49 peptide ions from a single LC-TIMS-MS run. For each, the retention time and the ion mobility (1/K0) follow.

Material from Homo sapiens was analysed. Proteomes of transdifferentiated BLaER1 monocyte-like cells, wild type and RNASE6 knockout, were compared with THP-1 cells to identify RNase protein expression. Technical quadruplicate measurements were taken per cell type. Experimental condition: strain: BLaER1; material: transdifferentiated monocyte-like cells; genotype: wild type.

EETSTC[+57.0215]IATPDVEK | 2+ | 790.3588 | 30.2 min | 1.028
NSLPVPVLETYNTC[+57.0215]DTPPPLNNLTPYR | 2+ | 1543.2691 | 85.9 min | 1.429
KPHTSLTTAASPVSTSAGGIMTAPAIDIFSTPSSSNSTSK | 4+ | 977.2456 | 75.0 min | 0.976
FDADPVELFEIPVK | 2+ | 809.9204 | 87.9 min | 1.052
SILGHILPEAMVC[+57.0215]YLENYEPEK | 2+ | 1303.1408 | 89.9 min | 1.356
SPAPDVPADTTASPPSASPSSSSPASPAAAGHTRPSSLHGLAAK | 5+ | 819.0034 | 40.3 min | 1.079
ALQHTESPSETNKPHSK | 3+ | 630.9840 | 2.7 min | 0.854
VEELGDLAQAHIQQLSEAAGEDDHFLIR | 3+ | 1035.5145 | 82.7 min | 1.243
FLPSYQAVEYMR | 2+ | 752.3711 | 67.0 min | 0.978
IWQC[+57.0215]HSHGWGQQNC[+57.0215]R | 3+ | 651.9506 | 13.5 min | 0.846
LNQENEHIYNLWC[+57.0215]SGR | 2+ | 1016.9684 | 53.3 min | 1.147
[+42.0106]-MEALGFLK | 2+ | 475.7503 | 88.6 min | 0.830
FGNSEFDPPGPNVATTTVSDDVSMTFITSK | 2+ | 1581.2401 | 85.2 min | 1.493
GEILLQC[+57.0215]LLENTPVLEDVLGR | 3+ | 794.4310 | 91.9 min | 0.927
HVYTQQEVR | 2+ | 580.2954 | 6.9 min | 0.910
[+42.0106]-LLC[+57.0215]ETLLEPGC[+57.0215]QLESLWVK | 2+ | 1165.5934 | 95.0 min | 1.279
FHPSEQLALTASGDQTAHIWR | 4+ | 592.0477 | 58.1 min | 0.853
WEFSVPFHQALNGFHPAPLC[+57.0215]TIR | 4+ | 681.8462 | 83.8 min | 0.965
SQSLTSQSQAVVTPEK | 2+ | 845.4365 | 27.2 min | 1.057
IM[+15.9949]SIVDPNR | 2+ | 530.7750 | 23.1 min | 0.834
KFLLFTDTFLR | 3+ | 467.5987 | 80.9 min | 0.777
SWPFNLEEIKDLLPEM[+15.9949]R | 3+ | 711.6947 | 89.7 min | 0.943
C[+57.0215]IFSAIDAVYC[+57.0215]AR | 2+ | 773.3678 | 76.8 min | 1.029
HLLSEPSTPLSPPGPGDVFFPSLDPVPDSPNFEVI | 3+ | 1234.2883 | 94.8 min | 1.115
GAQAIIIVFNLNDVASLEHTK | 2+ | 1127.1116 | 86.4 min | 1.329
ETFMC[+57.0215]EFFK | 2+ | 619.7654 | 75.8 min | 0.919
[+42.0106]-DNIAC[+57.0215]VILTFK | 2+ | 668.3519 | 89.8 min | 0.974
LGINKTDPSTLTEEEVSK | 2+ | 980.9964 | 95.5 min | 1.235
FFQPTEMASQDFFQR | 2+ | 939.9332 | 75.0 min | 1.144
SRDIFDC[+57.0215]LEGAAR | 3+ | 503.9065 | 58.3 min | 0.801
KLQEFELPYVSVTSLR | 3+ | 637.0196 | 77.4 min | 0.919
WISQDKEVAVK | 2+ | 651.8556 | 20.2 min | 0.987
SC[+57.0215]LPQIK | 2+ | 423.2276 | 23.2 min | 0.763
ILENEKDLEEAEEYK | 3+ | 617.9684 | 42.9 min | 0.891
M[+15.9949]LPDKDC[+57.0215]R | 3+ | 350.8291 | 5.7 min | 0.695
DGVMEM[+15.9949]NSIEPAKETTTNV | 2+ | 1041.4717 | 46.5 min | 1.174
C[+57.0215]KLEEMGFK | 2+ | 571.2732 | 25.6 min | 0.894
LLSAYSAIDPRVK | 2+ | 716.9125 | 52.6 min | 1.017
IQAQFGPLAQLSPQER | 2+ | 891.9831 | 69.5 min | 1.091
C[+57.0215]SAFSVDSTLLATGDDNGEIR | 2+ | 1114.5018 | 72.8 min | 1.236
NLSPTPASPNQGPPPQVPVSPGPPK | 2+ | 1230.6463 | 51.9 min | 1.287
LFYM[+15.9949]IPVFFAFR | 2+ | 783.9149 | 93.0 min | 1.024
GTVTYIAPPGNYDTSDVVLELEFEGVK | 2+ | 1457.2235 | 87.8 min | 1.424
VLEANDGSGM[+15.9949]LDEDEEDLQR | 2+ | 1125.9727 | 46.6 min | 1.210
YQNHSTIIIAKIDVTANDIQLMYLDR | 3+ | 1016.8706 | 88.5 min | 1.105
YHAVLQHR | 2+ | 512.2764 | 5.9 min | 0.838
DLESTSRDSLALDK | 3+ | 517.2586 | 31.0 min | 0.766
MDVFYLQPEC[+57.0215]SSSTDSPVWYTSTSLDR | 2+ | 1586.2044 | 86.0 min | 1.457
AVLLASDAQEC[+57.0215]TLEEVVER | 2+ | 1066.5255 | 75.7 min | 1.211